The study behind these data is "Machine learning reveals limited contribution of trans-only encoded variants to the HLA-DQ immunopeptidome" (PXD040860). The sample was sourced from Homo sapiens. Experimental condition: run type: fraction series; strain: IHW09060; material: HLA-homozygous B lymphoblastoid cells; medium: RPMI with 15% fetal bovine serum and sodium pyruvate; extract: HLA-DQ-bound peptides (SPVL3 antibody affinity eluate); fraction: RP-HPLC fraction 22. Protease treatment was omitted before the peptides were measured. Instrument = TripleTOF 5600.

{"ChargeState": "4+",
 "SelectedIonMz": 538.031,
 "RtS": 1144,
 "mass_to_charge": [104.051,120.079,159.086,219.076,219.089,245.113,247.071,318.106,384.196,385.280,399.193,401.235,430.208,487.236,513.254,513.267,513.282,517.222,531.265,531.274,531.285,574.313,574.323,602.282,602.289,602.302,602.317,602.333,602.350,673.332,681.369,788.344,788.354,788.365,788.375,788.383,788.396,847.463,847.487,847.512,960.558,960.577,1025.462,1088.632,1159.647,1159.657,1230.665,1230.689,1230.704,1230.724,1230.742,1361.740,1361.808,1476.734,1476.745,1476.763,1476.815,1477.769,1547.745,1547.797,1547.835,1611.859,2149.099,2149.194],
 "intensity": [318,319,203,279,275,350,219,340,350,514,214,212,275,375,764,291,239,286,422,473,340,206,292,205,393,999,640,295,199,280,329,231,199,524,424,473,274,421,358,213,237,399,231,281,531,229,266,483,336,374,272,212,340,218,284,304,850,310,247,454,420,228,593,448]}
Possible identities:
- RSWTAADMAAQITKRKWE: 99%
Formula: C94H149N29O27S; Monoisotopic mass: 2148.0898 Da; Intensity explained: 35%; Cleavages seen: 9 of 17; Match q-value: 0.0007; Stretches of unproven order: R1-T4, T13-E18
Annotated peaks: imm. M 104.051, internal ADM 318.106, internal WTAA 430.208, b4-H2O 513.254, b4 531.265, a5 574.313, b5 602.302, b6 673.332, y11++ 681.369, b7 788.365, y6 847.487, y7 960.558, y8 1088.632, y9 1159.657, y10 1230.689, y11 1361.740, y12 1476.763, y12 13C 1477.769, y13 1547.797, precursor 2149.099